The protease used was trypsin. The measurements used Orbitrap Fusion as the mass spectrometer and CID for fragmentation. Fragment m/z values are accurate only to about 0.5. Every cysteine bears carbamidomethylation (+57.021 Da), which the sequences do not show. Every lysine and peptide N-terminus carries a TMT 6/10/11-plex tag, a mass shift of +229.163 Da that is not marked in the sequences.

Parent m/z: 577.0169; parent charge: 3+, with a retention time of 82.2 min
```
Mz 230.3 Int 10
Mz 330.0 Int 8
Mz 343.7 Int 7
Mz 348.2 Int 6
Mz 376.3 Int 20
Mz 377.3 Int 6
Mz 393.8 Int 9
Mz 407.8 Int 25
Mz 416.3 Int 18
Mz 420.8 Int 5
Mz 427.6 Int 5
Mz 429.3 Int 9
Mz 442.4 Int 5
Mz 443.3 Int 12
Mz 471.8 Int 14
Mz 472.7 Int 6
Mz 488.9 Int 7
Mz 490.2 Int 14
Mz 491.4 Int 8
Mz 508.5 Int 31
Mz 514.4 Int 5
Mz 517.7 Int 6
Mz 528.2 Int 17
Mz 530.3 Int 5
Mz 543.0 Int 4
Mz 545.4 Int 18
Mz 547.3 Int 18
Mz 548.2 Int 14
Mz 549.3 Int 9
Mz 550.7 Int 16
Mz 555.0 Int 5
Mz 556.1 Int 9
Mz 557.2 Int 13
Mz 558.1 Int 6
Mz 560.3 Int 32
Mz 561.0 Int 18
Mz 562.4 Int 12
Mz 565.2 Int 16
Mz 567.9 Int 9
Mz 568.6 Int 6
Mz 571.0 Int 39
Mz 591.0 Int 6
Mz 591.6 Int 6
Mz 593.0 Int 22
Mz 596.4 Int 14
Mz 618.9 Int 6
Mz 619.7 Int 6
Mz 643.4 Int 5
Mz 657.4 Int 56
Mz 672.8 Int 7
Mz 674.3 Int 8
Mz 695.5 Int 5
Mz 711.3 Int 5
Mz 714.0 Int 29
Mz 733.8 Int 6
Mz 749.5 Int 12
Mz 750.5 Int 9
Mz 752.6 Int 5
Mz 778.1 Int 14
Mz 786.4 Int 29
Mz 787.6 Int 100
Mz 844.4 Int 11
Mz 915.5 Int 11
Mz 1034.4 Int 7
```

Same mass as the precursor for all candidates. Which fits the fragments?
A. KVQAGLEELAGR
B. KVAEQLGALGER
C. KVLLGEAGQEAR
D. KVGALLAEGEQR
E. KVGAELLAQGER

Answer: A
b and y ions matched in the spectrum: 17 for A, 4 for B, 3 for C, 7 for D and 9 for E.

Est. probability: 0.99
Peak identities: 407.8 b3++, 416.3 y4, 545.4 y5, 571.0 p-H2O+++, 593.0 b7++, 657.4 b8++, 714.0 b9++, 749.5 b10++, 778.1 b11++, 787.6 y7, 844.4 y8, 915.5 y9